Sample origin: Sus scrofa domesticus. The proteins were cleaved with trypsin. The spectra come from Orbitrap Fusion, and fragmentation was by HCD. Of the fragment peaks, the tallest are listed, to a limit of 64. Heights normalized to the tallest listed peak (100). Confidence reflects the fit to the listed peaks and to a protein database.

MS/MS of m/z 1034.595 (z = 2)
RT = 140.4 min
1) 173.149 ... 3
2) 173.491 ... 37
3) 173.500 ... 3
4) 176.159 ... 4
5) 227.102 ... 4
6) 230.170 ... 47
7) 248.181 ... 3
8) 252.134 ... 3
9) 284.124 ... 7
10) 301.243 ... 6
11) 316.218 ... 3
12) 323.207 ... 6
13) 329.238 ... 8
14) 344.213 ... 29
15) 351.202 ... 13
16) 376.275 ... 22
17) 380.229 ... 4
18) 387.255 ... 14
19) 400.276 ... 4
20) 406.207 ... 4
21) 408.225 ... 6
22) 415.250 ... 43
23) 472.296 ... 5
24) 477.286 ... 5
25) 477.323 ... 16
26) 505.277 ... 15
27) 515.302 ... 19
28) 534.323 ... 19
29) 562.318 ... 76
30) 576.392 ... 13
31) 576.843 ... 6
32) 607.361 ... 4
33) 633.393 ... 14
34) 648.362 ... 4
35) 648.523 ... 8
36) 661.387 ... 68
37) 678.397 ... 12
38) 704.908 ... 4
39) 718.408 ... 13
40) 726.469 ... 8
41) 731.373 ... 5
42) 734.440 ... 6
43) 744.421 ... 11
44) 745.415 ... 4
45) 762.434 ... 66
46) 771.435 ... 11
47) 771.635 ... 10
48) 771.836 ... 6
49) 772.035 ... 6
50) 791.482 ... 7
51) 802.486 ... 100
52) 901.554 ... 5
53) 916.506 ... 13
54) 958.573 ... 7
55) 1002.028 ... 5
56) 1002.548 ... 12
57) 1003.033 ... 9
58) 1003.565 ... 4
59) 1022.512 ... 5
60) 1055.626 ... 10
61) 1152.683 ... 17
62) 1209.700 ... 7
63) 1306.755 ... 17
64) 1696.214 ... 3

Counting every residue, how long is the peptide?
It contains 16 residues.

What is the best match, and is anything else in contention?
[TMT6plex]-NAFVTPGPPGVPEVTK[TMT6plex]
Estimated confidence: 99%

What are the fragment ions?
[(376.275, "y1"), (477.323, "y2"), (576.392, "y3"), (802.486, "y5"), (901.554, "y6"), (958.573, "y7"), (1055.626, "y8"), (1152.683, "y9"), (576.843, "y9(2+)"), (1209.700, "y10"), (1306.755, "y11"), (344.213, "b1"), (415.250, "b2"), (562.318, "b3"), (661.387, "b4"), (762.434, "b5"), (916.506, "b7"), (744.421, "b5-18"), (316.218, "a1"), (387.255, "a2"), (534.323, "a3"), (633.393, "a4"), (734.440, "a5"), (227.102, "int. PE"), (252.134, "int. PGP"), (351.202, "int. PPGV"), (406.207, "int. PGPPG"), (505.277, "int. PGPPGV"), (230.170, "intact tag")]

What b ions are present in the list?
b1, b2, b3, b4, b5 and b7.